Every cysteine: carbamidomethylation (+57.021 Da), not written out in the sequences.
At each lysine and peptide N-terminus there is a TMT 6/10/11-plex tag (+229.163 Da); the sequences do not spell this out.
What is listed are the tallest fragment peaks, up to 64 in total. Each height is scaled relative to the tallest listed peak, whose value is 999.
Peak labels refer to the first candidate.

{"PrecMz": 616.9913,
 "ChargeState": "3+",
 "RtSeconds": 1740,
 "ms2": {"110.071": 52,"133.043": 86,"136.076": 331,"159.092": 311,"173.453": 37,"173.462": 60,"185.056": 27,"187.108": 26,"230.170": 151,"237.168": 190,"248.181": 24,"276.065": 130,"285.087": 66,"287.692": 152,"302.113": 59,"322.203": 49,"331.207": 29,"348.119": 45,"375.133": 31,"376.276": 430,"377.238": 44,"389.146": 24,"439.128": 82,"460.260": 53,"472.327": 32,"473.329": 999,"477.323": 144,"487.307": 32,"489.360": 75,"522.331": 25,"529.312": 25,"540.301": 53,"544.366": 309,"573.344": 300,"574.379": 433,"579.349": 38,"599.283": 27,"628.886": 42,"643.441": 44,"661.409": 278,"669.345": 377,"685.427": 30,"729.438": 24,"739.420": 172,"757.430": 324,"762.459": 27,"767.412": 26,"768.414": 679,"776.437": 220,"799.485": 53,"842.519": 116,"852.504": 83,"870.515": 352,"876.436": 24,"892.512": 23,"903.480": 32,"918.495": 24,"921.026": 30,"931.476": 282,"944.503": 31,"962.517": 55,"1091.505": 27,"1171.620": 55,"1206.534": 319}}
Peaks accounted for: 376.276 y1, 473.329 y2, 237.168 y2^2+, 544.366 y3, 918.495 y6, 377.238 b1, 540.301 b2, 669.345 b3, 768.414 b4, 931.476 b5, 1091.505 b6, 1206.534 b7, 903.480 a5, 276.065 internal CD, 375.133 internal CDV, 439.128 internal YCD, 133.043 C(cam) immonium, 136.076 Y immonium, 230.170 intact tag
Candidates: {"FYEVYCDVAPK": 0.99}
PTMs: only the fixed ones
Chemical formula: C81[13C]8H131N15[15N]2O23S
Monoisotopic mass: 1847.9534 Da
Precursor error: -0.7 ppm
Backbone bonds with an ion: 10 of 10
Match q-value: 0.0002
Source protein: Dynein axonemal heavy chain 17 (DNAH17, Q9UFH2)
Species: Homo sapiens

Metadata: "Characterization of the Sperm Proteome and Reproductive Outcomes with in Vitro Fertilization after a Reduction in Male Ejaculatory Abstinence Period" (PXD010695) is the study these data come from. The sample was sourced from Homo sapiens. Recorded for this sample: material: sperm from semen; clinical group: normal. Digestion of the proteins employed trypsin. Mass spectrometer: Orbitrap Fusion. Fragmentation method: HCD.